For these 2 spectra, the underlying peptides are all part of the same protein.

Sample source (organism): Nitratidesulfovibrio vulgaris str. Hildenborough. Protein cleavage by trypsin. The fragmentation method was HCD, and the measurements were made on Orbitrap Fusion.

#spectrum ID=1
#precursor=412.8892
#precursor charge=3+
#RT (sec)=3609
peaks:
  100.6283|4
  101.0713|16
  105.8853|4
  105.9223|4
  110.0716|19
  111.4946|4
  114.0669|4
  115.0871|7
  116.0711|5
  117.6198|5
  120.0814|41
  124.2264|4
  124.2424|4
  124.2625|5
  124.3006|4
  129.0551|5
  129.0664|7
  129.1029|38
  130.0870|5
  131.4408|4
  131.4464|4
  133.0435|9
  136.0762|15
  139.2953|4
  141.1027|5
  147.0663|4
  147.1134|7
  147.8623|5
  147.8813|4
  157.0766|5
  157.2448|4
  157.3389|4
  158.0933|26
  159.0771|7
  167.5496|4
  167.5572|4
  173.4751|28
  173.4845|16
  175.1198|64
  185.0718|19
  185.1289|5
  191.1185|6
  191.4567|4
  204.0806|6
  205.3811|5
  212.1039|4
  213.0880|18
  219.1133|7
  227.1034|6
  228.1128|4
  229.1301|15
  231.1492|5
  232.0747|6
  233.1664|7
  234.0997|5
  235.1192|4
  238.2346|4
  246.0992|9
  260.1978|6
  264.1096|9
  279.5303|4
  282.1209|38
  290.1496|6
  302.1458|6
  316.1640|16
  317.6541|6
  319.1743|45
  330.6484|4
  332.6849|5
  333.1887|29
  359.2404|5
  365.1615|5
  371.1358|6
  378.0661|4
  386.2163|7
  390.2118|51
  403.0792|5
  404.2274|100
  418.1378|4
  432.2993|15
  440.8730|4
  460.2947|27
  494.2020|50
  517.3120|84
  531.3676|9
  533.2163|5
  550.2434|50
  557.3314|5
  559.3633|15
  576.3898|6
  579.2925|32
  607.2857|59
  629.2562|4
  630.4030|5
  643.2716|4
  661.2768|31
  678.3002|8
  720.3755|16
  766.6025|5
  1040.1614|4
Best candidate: KIAFVQC(+57.02)AGSR, high, 99%
Fragment ions:
101.0713  Q immonium
120.0814  F immonium
133.0435  C(cam) immonium
158.0933  y1-NH3
175.1198  y1
302.1458  y3-NH3
319.1743  y3
330.6484  y6-H2O 2+
390.2118  y4
432.2993  a4
460.2947  b4
531.3676  a5
533.2163  y5-NH3
550.2434  y5
559.3633  b5
661.2768  y6-NH3
678.3002  y6
Further peaks fit a co-eluting peptide: GSHPDIIIASAR, charge 3, m/z 412.90; its peaks: b3 282.1209, y3 333.1887, y4 404.2274, b5 494.2020, y5 517.3120, b6 607.2857, b7 720.3755

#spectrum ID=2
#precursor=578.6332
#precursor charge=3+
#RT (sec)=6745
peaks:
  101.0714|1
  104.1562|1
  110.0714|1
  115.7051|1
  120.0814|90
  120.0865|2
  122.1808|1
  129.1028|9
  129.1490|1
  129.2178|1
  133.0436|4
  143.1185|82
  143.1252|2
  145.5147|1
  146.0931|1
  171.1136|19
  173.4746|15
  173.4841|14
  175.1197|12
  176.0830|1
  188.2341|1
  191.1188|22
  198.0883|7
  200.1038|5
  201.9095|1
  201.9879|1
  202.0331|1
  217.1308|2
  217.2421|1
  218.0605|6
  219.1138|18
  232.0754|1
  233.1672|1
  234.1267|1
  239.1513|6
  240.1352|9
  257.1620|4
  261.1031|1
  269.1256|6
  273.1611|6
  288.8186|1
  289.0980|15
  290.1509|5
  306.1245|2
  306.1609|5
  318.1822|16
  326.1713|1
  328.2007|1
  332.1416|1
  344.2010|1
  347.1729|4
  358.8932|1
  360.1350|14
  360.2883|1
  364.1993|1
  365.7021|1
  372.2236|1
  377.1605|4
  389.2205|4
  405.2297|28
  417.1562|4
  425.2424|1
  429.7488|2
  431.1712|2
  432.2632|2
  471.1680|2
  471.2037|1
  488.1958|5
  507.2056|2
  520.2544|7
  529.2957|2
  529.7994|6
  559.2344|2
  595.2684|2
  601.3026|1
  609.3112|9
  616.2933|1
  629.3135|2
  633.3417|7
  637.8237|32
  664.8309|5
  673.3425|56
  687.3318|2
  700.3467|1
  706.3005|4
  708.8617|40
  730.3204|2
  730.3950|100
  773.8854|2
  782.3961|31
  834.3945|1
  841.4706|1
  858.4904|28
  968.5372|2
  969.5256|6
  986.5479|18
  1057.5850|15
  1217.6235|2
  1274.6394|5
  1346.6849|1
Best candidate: GIFAAGC(+57.02)AQKPLDVMR, high, 99%
Fragment ions:
101.0714  Q immonium
120.0814  F immonium
133.0436  C(cam) immonium
143.1185  a2
171.1136  b2
175.1197  y1
191.1188  internal FA-CO
200.1038  internal AQ
218.0605  internal GC(+57.02)
219.1138  internal FA
232.0754  internal C(+57.02)A
257.1620  internal QK
289.0980  internal AGC(+57.02)
290.1509  internal FAA
306.1609  y2
318.1822  b3
326.1713  internal PLD
328.2007  internal AQK
347.1729  internal FAAG
360.1350  internal C(+57.02)AQ
365.7021  y6 2+
389.2205  b4
405.2297  y3
417.1562  internal GC(+57.02)AQ
425.2424  internal PLDV
429.7488  y7 2+
520.2544  y4
529.2957  y9 2+
609.3112  y10 2+
629.3135  y11-NH3 2+
633.3417  y5
637.8237  y11 2+
664.8309  y12-NH3 2+
673.3425  y12 2+
700.3467  y13-NH3 2+
708.8617  y13 2+
730.3950  y6
773.8854  y14-NH3 2+
782.3961  y14 2+
841.4706  y7-NH3
858.4904  y7
968.5372  y8-H2O
969.5256  y8-NH3
986.5479  y8
1057.5850  y9
1217.6235  y10
1274.6394  y11

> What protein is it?
Heterodisulfide reductase, putative (DVU_0848, Q72DT1).

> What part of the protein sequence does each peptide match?
KIAFVQCAGSR (237-247), GIFAAGCAQKPLDVMR (378-393).

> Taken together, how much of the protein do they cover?
They cover 27 of 412 residues (7%).